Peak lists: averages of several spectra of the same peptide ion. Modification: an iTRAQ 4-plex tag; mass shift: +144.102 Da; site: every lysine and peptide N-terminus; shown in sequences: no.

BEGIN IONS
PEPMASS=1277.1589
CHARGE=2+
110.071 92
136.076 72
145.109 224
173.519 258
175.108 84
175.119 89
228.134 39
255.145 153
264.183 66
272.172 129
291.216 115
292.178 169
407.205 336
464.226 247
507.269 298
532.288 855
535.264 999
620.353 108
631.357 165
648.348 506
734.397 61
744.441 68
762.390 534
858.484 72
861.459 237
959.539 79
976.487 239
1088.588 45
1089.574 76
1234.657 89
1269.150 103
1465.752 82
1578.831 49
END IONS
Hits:
  FDGALNVDLTEFQTNLVPYPR - 99%
PTMs: only the fixed ones; Formula: C114[13C]3H177N28[15N]O35; Matched intensity: 88%
Matched peaks: 175.119 [y1]; 272.172 [y2]; 532.288 [y4]; 631.357 [y5]; 744.441 [y6]; 858.484 [y7]; 959.539 [y8]; 1234.657 [y10]; 292.178 [b1]; 407.205 [b2]; 464.226 [b3]; 535.264 [b4]; 648.348 [b5]; 762.390 [b6]; 861.459 [b7]; 976.487 [b8]; 1089.574 [b9]; 255.145 [y2-NH3]; 264.183 [a1]; 507.269 [a4]; 620.353 [a5]; 734.397 [a6]; 228.134 [int(LN)]; 136.076 [imm Y]; 145.109 [cleaved tag]

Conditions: The sample under study is from Plasmodium falciparum. Peptide fragmentation: HCD.